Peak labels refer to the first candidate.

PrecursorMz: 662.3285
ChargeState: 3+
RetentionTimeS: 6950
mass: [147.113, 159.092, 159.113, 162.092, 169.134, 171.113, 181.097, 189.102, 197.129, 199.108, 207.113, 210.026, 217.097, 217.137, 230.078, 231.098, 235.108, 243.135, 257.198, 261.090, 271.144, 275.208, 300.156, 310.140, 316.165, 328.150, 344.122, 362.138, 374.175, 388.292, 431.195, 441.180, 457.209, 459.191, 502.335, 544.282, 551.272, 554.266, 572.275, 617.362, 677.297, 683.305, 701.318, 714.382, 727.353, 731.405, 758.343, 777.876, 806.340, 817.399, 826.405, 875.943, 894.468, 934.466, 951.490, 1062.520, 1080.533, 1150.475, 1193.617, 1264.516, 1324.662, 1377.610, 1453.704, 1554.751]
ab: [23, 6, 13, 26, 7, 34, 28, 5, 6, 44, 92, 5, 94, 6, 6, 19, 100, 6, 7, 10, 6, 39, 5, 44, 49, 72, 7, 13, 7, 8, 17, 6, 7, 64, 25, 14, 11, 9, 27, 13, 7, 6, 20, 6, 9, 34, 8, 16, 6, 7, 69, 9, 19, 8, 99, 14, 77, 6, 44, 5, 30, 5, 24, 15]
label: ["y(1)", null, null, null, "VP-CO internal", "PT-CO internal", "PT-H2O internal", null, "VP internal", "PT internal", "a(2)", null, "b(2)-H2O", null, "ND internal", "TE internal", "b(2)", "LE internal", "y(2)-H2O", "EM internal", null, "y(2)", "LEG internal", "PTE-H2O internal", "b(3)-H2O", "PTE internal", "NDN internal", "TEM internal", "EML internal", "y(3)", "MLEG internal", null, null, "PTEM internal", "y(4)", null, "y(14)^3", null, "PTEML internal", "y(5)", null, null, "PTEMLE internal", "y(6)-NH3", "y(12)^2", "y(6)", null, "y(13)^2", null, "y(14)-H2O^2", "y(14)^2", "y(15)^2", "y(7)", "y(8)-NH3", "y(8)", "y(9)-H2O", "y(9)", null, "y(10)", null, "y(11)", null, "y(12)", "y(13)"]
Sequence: FSVPTEMLEGYNDNIKK
Est. probability: 0.99
Runners-up: none
Modifications: none
Monoisotopic mass: 1983.9612 Da
Mass error: +1.3 ppm
Backbone bonds with an ion: 15 of 16
Species: Leishmania tarentolae
Observed mass: 1983.964 Da

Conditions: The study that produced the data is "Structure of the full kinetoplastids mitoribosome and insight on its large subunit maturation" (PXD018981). Species in the dataset: Leishmania tarentolae and Trypanosoma cruzi cruzi. Proteolytic enzyme: trypsin. For these measurements the instrument was Q Exactive and fragmentation was done by HCD.